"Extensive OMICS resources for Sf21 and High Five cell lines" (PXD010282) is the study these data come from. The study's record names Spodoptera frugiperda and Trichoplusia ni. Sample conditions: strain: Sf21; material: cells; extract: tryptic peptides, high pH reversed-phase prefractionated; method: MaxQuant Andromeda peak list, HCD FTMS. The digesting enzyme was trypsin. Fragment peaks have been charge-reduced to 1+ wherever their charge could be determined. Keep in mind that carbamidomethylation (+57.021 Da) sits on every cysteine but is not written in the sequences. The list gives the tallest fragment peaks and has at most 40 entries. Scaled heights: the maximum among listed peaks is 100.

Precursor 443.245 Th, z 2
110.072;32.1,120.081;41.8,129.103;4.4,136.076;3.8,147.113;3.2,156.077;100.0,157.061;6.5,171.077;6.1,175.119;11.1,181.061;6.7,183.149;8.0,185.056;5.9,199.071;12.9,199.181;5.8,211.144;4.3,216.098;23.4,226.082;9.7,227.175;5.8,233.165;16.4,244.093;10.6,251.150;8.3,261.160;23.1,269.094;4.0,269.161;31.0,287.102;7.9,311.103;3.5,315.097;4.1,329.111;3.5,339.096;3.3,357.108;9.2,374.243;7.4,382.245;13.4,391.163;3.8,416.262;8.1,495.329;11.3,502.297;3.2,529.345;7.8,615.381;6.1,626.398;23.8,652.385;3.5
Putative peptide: NEFLLLH
Posterior probability: 0.90
Runners-up: NEFLILH, 0.05
The I/L forms fit the peaks equally well.
Formula: C42H64N10O11
Calculated monoisotopic mass: 884.4756 Da
Matched intensity: 68%
Bonds covered: 5 of 6
Specificity: one end was not made by the enzyme
Annotated peaks (best match): {"imm. H": 110.072, "imm. F": 120.081, "y1": 156.077, "int. LL-CO": 199.181, "a2": 216.098, "b2-H2O": 226.082, "int. LL": 227.175, "int. FL-CO": 233.165, "b2": 244.093, "y2-H2O": 251.150, "int. FL": 261.160, "y2": 269.161, "int. FLL": 374.243, "y3": 382.245, "b3": 391.163, "y4": 495.329}